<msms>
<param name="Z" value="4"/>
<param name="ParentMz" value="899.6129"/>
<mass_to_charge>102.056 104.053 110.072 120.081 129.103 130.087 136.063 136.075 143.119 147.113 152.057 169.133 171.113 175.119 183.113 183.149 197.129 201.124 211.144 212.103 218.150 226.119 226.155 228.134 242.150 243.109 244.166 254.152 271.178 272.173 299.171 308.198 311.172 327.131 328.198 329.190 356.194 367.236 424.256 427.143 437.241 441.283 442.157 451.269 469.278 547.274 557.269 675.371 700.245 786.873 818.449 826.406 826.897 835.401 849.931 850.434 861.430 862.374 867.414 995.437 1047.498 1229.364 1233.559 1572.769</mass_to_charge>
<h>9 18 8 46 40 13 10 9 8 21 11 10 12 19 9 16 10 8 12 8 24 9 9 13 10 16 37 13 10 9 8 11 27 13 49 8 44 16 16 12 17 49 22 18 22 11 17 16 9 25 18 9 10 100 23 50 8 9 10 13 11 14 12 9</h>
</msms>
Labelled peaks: y1 +K = 147.113 | y2 +A = 218.150 | y5 +AEE = 547.274 | y6 +K = 675.371 | y8 +AD = 861.430 | y10 +GE = 1047.498 | y12 +GE = 1233.559 | y15 2+ +PLE = 786.873 | y16 2+ +P = 835.401 | y16 3+ = 557.269 | b2 +LG = 171.113 | b3 +G = 228.134 | b4 +A = 299.171 | b5 +G = 356.194 | b6 +L = 469.278 | y1-H2O = 129.103 | y1-NH3 = 130.087 | y2-NH3 = 201.124 | b6-H2O = 451.269 | a2 = 143.119 | a4 = 271.178 | a5 = 328.198 | a6 = 441.283 | int PGG = 212.103 | int AGL = 242.150 | int GGAG = 243.109 | int PPL = 308.198 | int PGGD = 327.131 | int PPLE = 437.241 | int PGGDD = 442.157 | immonium E = 102.056 | immonium M = 104.053
Call: LGGAGLPGGDDEEDS[+79.9663]DDDMPPLEGEGEADKAEEAK, 90%
Modifications: phosphorylation on S15; Formula: C142H220N37O68PS; Error: -3.6 ppm; Bond coverage: 14 of 34; Order taken from the database: L1-G2, P7-M19, P21-E23, G24-E25, G26-E27, A28-D29, A31-E33

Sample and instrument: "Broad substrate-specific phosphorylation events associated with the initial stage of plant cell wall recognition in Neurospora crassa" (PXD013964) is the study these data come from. The sample analysed here came from Neurospora crassa. Recorded for this sample: strain: FGSC 2489; genotype: wild type; medium: Vogel's salts, pre-grown on 2% sucrose; treatment: D-galacturonic acid + L-rhamnose; dose: 1 mM each; time: 2 minute; extract: IMAC phosphopeptide enrichment. Protein cleavage by trypsin. For these measurements the instrument was Q Exactive.